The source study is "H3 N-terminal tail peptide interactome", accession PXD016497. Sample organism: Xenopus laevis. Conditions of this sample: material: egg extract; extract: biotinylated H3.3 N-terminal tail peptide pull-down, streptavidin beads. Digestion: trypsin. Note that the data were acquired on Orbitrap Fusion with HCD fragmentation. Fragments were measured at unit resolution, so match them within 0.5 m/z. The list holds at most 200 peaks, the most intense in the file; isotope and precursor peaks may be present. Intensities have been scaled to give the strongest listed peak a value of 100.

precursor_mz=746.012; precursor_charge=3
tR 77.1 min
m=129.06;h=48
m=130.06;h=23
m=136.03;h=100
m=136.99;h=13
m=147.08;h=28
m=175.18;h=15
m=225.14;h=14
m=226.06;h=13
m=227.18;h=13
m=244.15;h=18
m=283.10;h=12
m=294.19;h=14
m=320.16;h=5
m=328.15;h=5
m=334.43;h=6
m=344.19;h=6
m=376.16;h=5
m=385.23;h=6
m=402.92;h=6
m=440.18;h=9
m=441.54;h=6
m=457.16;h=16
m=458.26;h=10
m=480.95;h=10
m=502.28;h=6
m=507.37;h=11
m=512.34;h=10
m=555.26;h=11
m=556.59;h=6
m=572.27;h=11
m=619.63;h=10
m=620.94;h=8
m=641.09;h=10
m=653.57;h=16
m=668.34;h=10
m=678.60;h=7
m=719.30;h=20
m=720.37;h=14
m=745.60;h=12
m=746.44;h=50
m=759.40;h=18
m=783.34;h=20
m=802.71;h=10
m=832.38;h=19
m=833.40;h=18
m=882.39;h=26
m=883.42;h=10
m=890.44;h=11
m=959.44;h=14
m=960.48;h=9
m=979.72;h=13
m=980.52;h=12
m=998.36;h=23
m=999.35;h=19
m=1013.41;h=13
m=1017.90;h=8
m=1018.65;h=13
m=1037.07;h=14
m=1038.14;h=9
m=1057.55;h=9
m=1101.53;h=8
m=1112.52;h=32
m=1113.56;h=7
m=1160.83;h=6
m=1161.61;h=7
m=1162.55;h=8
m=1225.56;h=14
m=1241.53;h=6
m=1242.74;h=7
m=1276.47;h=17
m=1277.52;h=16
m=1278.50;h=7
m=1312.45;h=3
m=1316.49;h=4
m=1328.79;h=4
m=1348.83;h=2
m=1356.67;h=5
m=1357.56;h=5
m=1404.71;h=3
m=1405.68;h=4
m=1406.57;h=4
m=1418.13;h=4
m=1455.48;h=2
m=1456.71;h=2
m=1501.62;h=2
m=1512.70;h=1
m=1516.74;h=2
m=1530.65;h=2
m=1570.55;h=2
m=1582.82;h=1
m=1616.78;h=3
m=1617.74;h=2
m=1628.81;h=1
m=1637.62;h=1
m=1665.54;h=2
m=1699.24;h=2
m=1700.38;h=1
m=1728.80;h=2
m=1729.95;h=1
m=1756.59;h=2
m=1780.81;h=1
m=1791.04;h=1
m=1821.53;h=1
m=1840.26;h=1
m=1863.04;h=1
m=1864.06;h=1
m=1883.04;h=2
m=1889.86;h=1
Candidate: YDGFRETEYDKLFDYFK
Confidence: 0.99
Elemental formula: C106H142N22O32; Monoisotopic mass: 2235.0161 Da; Matched intensity: 42%; Backbone bonds with an ion: 12 of 16; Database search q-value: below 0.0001; Precursor neutral mass: 2235.014 Da
Annotated peaks: 129.06 = y1-H2O+, 136.03 = immonium Y, 147.08 = y1+, 294.19 = y2+, 320.16 = b5++, 440.18 = y3-NH3+, 457.16 = y3+, 480.95 = y7++, 572.27 = y4+, 619.63 = y9++, 653.57 = y15+++, 719.30 = y5+, 759.40 = b12++, 832.38 = y6+, 890.44 = b14++, 960.48 = y7+, 979.72 = y15++, 998.36 = b8+, 999.35 = b8+ isotope, 1037.07 = y16++, 1057.55 = y8-H2O+, 1161.61 = b9+, 1276.47 = b10+, 1277.52 = b10+ isotope, 1404.71 = b11+